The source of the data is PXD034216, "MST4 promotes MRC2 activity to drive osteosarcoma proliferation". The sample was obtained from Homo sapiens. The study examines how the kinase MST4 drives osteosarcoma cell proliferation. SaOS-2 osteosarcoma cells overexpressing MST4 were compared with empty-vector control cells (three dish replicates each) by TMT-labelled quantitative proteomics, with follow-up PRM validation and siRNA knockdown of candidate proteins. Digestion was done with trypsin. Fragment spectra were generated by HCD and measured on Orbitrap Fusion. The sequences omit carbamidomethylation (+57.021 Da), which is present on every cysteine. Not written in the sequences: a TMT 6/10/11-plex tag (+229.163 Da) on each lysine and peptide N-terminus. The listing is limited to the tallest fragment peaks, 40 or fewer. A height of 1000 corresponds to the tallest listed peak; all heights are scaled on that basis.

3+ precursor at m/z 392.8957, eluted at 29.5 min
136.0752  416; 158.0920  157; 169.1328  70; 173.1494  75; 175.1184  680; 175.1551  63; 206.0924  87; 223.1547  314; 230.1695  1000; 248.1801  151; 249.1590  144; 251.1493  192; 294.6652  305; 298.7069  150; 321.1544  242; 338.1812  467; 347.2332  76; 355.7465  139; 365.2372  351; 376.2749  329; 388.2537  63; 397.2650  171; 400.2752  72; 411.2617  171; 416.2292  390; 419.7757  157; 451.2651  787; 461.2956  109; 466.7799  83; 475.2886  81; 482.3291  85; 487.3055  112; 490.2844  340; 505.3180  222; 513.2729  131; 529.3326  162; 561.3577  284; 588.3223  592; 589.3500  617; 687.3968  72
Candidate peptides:
  YPVHIYR, confident
PTMs: only the fixed ones
Molecular formula: C54[13C]4H86N13[15N]O12
Theoretical neutral mass: 1175.6654 Da
Backbone bonds with an ion: 5 of 6
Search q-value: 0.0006
Organism: Homo sapiens
Explained peaks:
* 136.0752 = Imm-Y
* 158.0920 = y1-NH3
* 175.1184 = y1
* 223.1547 = int(HI-CO)
* 230.1695 = whole tag
* 251.1493 = int(HI)
* 294.6652 = y4^2
* 321.1544 = y2-NH3
* 338.1812 = y2
* 365.2372 = a1
* 451.2651 = y3
* 490.2844 = b2
* 561.3577 = a3
* 588.3223 = y4
* 589.3500 = b3
* 687.3968 = y5